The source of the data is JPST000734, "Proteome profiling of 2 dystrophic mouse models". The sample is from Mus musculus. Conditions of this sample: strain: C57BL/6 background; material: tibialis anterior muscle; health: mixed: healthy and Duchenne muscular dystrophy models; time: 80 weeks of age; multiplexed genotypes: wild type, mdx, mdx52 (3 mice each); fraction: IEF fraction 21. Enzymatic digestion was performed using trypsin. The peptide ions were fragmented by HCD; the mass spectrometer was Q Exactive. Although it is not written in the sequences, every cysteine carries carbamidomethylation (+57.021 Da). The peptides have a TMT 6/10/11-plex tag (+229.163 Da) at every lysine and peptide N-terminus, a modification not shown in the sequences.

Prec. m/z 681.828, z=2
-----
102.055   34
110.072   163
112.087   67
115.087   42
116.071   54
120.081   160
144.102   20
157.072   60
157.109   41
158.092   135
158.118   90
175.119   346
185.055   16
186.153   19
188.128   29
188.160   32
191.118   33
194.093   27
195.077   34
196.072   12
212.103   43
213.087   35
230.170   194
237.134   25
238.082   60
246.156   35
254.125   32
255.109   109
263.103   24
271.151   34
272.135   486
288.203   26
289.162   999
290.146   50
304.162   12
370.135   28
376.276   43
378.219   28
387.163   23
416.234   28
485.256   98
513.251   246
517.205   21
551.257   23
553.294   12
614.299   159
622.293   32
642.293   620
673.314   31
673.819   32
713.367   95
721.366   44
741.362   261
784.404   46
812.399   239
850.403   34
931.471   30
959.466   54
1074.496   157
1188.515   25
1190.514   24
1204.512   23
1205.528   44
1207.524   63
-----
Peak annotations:
| m/z | ion |
|---|---|
| 175.119 | y1 +R |
| 289.162 | y2 +N |
| 551.257 | y4 +FD |
| 622.293 | y5 +A |
| 721.366 | y6 +V |
| 850.403 | y7 +E |
| 513.251 | b3 +N[-17.0265]GE |
| 642.293 | b4 +E |
| 741.362 | b5 +V |
| 812.399 | b6 +A |
| 959.466 | b7 +F |
| 1074.496 | b8 +D |
| 157.109 | y1-H2O |
| 158.092 | y1-NH3 |
| 271.151 | y2-H2O |
| 272.135 | y2-NH3 |
| 387.163 | y3-NH3 |
| 485.256 | a3 |
| 614.299 | a4 |
| 713.367 | a5 |
| 784.404 | a6 |
| 931.471 | a7 |
| 673.314 | prec-NH3++ |
| 263.103 | internal-FD |
| 102.055 | E immonium |
| 112.087 | R-NH3 immonium |
| 120.081 | F immonium |
| 230.170 | cleaved tag |
| 673.819 | prec-NH3++ iso1 |
Proposed peptides:
1. N[-17.0265]GEEVAFDNR, fair